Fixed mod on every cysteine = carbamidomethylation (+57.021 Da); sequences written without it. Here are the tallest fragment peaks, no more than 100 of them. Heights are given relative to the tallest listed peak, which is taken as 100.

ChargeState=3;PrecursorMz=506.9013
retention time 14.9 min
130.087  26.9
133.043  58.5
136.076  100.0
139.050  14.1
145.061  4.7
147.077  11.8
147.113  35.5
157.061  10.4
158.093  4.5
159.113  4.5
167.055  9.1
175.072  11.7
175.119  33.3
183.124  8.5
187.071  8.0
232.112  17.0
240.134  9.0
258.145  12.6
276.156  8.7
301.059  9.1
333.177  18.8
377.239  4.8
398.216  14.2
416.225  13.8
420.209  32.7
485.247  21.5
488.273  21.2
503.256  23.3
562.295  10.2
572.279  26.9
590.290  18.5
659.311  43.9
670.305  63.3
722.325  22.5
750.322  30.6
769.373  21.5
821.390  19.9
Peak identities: y1-17 (130.087), imm(C(cam)) (133.043), imm(Y) (136.076), SG internal (145.061), SS-28 internal (147.077), y1 (147.113), SS-18 internal (157.061), b3^2+ (158.093), SS internal (175.072), GE internal (187.071), y2-18 (258.145), y2 (276.156), y3 (333.177), b4-18 (398.216), b4 (416.225), y4 (420.209), b5-18 (485.247), b5 (503.256), a6 (562.295), b6-18 (572.279), b6 (590.290), y6 (670.305), a7 (722.325), b7 (750.322), y7 (769.373)
Match: RASTSSCVYSSGEK 99%
Chemical formula: C60H99N19O25S | Theoretical neutral mass: 1517.6780 Da | Error: +2.7 ppm | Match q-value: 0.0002 | Protein match: Complement component 4 binding protein alpha (C4BPA, A0A3Q2HVB6) | Residues: 501-514 | Order not fixed by the main ion series: R1-S3, Y9-S10

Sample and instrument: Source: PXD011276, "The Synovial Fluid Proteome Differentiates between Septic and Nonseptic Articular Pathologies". The sample comes from Equus caballus. Conditions of this sample: material: synovial fluid; health: healthy; collection: post mortem, abattoir; extract: ProteoMiner low-abundance protein enrichment, on-bead tryptic digest. The proteins had been digested by trypsin. Instrument used: Q Exactive.